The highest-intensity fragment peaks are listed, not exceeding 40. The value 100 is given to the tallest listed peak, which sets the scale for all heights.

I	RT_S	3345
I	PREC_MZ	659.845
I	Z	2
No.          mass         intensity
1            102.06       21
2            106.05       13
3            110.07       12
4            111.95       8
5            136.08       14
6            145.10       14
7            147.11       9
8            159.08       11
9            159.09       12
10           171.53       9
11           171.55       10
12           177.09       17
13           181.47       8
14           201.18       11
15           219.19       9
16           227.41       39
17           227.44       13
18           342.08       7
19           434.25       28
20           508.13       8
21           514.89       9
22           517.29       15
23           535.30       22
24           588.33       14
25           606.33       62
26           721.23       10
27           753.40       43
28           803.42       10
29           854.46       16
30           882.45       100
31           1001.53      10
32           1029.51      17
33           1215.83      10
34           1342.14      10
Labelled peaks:
102.06: E immonium
106.05: y1
159.08: y2-H2O
177.09: y2
434.25: b1
517.29: b2-H2O
535.30: b2
588.33: b3-H2O
606.33: b3
753.40: b4
854.46: a5
882.45: b5
1029.51: b6
Best candidate: [iTRAQ8plex]-ETAFEFLAS - almost certain
Molecular formula: C54[13C]7H91N12[15N]O19
Monoisotopic mass: 1317.6759 Da
Bonds covered: 8 of 8
Peptide ends: one end was not made by the enzyme

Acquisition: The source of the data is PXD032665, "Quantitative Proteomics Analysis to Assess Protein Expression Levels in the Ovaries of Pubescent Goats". The analysed material came from Capra hircus. Sample details: strain: Anhui white goat; material: ovary; itraq mix: prepubertal and pubertal ovaries. Digestion protease: trypsin. MS used: Q Exactive HF.